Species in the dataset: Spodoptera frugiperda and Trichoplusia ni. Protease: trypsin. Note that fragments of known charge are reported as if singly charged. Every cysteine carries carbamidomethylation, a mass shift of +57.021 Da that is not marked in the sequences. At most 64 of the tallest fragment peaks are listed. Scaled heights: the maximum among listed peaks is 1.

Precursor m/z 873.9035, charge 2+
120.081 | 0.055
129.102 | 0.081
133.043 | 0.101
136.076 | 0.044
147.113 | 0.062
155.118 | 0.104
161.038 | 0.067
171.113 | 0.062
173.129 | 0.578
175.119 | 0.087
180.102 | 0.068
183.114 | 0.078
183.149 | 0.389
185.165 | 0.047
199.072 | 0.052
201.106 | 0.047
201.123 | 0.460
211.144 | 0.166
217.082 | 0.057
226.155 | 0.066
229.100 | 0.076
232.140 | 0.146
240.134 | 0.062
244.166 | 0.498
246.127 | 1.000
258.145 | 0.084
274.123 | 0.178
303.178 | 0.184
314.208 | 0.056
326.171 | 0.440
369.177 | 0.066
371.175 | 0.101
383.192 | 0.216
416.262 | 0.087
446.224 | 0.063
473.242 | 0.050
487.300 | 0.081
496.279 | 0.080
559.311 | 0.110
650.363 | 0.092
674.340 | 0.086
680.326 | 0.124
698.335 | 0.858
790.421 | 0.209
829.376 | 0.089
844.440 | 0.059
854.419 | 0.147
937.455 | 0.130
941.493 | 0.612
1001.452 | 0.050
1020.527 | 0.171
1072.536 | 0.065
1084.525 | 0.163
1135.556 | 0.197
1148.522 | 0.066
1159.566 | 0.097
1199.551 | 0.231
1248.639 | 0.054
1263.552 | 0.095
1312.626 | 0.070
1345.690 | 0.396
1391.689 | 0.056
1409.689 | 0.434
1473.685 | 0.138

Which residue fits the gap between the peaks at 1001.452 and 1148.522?
A residue mass of 147.068, that of phenylalanine (F), matches the observed gap of 147.070.

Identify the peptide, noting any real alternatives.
{"CLPLDFM[+15.9949]GM[+15.9949]YALAGR": "99%"}

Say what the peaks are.
mz,ion
246.13,a2
326.17,internal-PLD
1409.69,y13-CH4SO
1199.55,y11-CH4SO
790.42,y8-CH4SO
303.18,y3
274.12,b2
1084.53,y10-CH4SO
854.42,y8
232.14,y2
1473.69,y13
937.46,y9-CH4SO
133.04,a1
371.18,b3
1263.55,y11
650.36,y6
175.12,y1
416.26,y4
487.30,y5
1148.52,y10
120.08,immonium F
1001.45,y9
473.24,internal-PLDF
136.08,immonium Y

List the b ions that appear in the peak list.
b2 and b3.

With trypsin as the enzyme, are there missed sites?
No missed cleavages.

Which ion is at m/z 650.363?
Assignment for m/z 650.363: y6, i.e. the last 6 residues (YALAGR), charge 1+.

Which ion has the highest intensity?
The m/z 246.127 peak is a2, meaning the first 2 residues (CL), charge 1+, minus CO.